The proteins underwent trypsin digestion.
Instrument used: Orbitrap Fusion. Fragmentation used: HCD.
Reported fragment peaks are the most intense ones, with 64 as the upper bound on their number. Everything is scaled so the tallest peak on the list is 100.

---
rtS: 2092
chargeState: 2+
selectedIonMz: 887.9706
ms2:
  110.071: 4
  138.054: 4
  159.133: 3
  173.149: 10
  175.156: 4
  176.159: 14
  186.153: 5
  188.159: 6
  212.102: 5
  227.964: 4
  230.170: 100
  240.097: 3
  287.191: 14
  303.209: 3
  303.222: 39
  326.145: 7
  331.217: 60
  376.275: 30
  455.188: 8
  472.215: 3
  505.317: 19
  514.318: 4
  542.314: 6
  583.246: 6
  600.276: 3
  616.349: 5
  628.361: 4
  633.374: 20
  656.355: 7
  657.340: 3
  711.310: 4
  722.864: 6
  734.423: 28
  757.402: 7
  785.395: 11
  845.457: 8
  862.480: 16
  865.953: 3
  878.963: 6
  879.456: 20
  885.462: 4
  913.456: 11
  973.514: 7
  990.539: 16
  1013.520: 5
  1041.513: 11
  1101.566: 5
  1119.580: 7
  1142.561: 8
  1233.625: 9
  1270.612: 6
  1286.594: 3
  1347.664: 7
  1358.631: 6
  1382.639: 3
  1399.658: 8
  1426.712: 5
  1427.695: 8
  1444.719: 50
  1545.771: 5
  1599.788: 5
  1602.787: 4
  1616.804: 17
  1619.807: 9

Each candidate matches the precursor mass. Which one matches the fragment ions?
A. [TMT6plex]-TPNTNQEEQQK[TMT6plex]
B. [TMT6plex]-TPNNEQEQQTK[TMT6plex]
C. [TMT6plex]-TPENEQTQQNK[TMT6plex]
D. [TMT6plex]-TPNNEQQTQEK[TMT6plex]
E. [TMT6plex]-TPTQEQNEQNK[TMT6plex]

[TMT6plex]-TPNNEQQTQEK[TMT6plex] (D). The b and y ions that match come to 10 for A, 14 for B, 6 for C, 20 for D and 6 for E.

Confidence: high, 99%
Labelled peaks:
mz,ion
230.170,cleaved tag
331.217,b_1+
1444.719,y_10+
303.222,a_1+
376.275,y_1+
734.423,y_4+
633.374,y_3+
879.456,p-NH3++
505.317,y_2+
990.539,y_6+
862.480,y_5+
1041.513,b_7+
785.395,b_5+
913.456,b_6+
1233.625,y_8+
1142.561,b_8+
845.457,y_5-NH3+
1427.695,y_10-NH3+
455.188,PNNE internal
1399.658,b_10+
656.355,b_4+
1119.580,y_7+
326.145,PNN internal
1347.664,y_9+
757.402,a_5+
973.514,y_6-NH3+
878.963,p-H2O++
542.314,b_3+
1270.612,b_9+
583.246,PNNEQ internal
722.864,y_10++
212.102,PN internal
1426.712,y_10-H2O+
616.349,y_3-NH3+
1013.520,a_7+
1101.566,y_7-H2O+
628.361,a_4+
514.318,a_3+
885.462,a_6+
1382.639,b_10-NH3+